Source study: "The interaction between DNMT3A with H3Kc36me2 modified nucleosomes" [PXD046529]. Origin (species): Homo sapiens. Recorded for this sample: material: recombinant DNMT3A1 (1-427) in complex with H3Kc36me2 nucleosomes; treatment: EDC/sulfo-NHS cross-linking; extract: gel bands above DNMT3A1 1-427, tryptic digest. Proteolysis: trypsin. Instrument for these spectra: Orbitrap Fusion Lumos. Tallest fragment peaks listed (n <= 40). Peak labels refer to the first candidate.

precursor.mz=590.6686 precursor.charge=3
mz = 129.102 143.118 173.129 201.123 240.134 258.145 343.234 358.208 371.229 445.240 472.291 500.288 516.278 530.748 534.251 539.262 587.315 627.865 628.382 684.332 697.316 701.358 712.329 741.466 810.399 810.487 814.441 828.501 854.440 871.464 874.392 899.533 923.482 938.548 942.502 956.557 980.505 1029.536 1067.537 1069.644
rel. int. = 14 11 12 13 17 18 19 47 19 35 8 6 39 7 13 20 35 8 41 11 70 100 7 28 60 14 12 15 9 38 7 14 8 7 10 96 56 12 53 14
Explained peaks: y1-H2O 129.10; int(LS-CO) 173.13; int(LS) 201.12; y3 358.21; int(VLSA) 371.23; y4 445.24; b4 472.29; int(PFVGV) 500.29; y5 516.28; y6 587.32; b13²⁺ 627.87; b6 628.38; y7-NH3 684.33; y7 701.36; b7 741.47; b8-H2O 810.49; y8 814.44; b8 828.50; y9-NH3 854.44; y9 871.46; b9 899.53; b10-H2O 938.55; y10 942.50; b10 956.56; y11 1029.54; b11 1069.64
First choice: KPFVGVLSAGINAASPNK
Reliability: 99%
Formula: C80H132N22O23
Calculated mass: 1768.9836 Da
Mass error: +0.2 ppm
Matched intensity: 64%
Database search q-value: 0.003
Observed mass: 1768.984 Da
Cleavage: one end was not made by the enzyme